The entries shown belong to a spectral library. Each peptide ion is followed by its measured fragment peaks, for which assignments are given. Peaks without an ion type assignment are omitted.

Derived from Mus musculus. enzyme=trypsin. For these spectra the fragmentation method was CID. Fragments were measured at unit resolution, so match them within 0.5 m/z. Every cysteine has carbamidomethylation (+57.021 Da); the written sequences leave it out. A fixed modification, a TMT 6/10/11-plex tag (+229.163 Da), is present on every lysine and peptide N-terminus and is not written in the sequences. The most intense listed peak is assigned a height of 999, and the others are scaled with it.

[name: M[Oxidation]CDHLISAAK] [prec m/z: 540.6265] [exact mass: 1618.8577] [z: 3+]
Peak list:
376.14: 67 (y1)
395.25: 218 (b4^2+)
447.25: 161 (y2)
451.71: 466 (b5^2+)
508.41: 999 (b6^2+)
518.20: 107 (y3)
534.58: 218 (prec-H2O^3+)
551.81: 129 (b7^2+)
578.19: 177 (b8-H2O^2+)
587.32: 129 (b8^2+)
605.21: 412 (y4)
606.36: 44 (y4 13C)
622.66: 120 (b9^2+ or y9^2+)
718.35: 184 (y5)
Probability correct: 99%

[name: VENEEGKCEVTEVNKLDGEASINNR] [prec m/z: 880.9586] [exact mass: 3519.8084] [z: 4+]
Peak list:
674.26: 67 (y6)
701.27: 75 (b4)
767.64: 239 (b9^2+)
830.38: 264 (b5)
860.35: 419 (y8)
861.36: 211 (y8 13C)
888.21: 999 (b17^3+)
898.11: 261 (y20^3+)
932.24: 139 (b12^2+)
941.13: 116 (y21^3+)
945.09: 115 (y15^2+)
994.62: 60 (y16^2+)
1059.27: 85 (y17^2+)
1065.07: 110 (y24^3+)
1116.39: 184 (b24^3+)
1139.16: 65 (y18^2+)
Probability correct: 99%

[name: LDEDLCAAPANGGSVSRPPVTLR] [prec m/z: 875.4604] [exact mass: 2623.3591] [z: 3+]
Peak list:
458.16: 199 (b2)
587.15: 67 (b3)
682.23: 267 (y6)
702.12: 455 (b4)
703.22: 65 (b4 13C)
754.17: 135 (y15^2+)
789.84: 102 (y16^2+)
815.23: 87 (b5)
825.53: 101 (y17^2+)
869.39: 353 (prec-H2O^3+)
905.16: 86 (y18^2+)
962.05: 999 (y19^2+)
971.62: 157 (b17^2+)
1019.64: 192 (y20^2+)
1046.47: 145 (b7)
1075.04: 56 (y21-H2O^2+)
1084.07: 505 (y21^2+)
1117.32: 274 (b8)
1118.58: 149 (b20^2+)
1141.61: 264 (y22^2+)
1169.16: 72 (b21^2+)
1216.48: 70 (b22-H2O^2+)
1225.83: 390 (b22^2+)
Probability correct: 99%

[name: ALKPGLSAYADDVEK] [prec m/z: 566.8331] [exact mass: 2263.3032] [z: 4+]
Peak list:
302.85: 29 (y3^2+)
376.20: 235 (y1)
377.22: 27 (y1 13C)
386.35: 85 (a2 or b3^2+)
487.28: 24 (y2-H2O)
505.22: 587 (y2)
506.20: 92 (y2 13C)
519.92: 82 (b6^2+)
554.47: 220 (b7-H2O^2+)
587.33: 999 (y3-NH3)
588.37: 43 (y3-NH3 13C)
598.87: 82 (b8^2+)
680.36: 153 (b9^2+)
715.91: 101 (b10^2+)
773.39: 58 (b11^2+)
830.90: 616 (b12^2+)
880.82: 41 (b13^2+)
Probability correct: 99%

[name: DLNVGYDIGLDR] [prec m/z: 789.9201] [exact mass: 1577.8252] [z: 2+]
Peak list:
572.10: 117 (b3)
573.15: 999 (y5)
671.14: 147 (b4 or y6-NH3)
728.26: 58 (b5)
780.49: 173 (prec-H2O^2+)
908.28: 145 (y8)
1006.23: 918 (b7)
1007.35: 220 (y9)
1121.30: 90 (y10)
1404.51: 185 (b11)
Probability correct: 99%